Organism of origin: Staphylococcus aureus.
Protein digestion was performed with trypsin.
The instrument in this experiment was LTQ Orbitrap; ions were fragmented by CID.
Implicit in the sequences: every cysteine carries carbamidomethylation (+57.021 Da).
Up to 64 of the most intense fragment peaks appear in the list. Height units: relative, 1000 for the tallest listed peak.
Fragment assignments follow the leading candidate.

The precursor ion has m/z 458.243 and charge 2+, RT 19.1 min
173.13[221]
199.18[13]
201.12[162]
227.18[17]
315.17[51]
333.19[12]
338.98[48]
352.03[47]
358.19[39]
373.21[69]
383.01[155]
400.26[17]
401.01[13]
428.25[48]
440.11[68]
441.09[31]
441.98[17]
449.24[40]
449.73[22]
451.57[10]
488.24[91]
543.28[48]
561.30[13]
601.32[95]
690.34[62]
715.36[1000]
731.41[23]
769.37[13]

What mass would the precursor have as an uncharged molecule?
The m/z less the proton mass (1.00728), all multiplied by 2, is 914.471 Da.

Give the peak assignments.
173.13,a2
201.12,b2
315.17,b3
358.19,y6^2
373.21,y3
400.26,a4
428.25,b4
449.24,precursor-H2O^2
449.73,precursor-NH3^2
488.24,y4
543.28,b5
601.32,y5
715.36,y6
769.37,b7

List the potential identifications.
SINIDPEK, probability 99%

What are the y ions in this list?
y3, y4, y5 and y6.

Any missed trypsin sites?
No site was missed.

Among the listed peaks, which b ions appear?
b2, b3, b4, b5 and b7.

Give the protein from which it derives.
Uncharacterized protein (NCTC7878_01807, A0A2X2JWZ5), residues 2 to 9; it is shared, with other genes numbering 2.